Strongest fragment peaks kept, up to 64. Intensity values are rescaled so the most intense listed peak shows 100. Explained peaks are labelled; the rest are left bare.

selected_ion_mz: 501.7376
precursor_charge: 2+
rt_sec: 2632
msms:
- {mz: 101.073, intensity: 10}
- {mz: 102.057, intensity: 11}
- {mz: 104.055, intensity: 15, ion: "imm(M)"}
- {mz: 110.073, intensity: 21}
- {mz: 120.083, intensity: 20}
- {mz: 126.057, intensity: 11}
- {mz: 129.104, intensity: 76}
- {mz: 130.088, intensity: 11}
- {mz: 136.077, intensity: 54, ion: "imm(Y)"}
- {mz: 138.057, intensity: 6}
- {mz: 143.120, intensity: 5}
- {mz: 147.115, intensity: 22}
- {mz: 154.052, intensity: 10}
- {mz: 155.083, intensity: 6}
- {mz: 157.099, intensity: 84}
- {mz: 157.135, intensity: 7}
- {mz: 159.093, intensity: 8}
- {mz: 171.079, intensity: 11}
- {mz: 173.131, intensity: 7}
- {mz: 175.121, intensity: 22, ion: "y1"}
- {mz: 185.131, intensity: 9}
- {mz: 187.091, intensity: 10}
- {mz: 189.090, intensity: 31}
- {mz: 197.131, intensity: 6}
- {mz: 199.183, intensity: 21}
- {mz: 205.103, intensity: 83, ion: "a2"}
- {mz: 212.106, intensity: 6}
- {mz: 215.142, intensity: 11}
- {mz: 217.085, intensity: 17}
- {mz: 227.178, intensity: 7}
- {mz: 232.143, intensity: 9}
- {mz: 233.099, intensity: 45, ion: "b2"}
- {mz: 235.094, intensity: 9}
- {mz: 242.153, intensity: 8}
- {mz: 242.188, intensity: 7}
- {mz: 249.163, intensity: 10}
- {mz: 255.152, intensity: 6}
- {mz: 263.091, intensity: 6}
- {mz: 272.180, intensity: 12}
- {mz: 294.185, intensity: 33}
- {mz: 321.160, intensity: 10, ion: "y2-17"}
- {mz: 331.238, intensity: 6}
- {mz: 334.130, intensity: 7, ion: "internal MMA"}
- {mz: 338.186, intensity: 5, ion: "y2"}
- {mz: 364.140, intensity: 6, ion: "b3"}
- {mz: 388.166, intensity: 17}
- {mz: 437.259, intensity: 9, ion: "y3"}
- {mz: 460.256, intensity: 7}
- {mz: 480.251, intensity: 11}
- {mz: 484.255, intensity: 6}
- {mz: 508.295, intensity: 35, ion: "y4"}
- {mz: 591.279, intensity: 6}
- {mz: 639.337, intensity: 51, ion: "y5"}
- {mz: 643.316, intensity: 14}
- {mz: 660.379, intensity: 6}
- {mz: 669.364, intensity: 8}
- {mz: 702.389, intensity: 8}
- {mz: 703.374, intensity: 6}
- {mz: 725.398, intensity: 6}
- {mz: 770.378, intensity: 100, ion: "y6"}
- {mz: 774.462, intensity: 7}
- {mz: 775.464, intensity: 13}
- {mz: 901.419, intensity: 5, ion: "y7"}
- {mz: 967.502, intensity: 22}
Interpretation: TMMMAVYR
Certainty: firm
Next best: n/a
Elemental formula: C42H71N11O11S3
Matched intensity: 39%
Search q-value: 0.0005
Precursor neutral mass: 1001.461 Da
Cleavage: one end was not made by the enzyme
Order taken from the database: none

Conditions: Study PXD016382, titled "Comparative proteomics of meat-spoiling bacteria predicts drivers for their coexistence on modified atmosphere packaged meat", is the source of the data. Sample details: material: bacterial cells; medium: meat simulation medium; time: exponential growth phase. The digestion used trypsin. Which instrument and fragmentation? Q Exactive HF-X and HCD.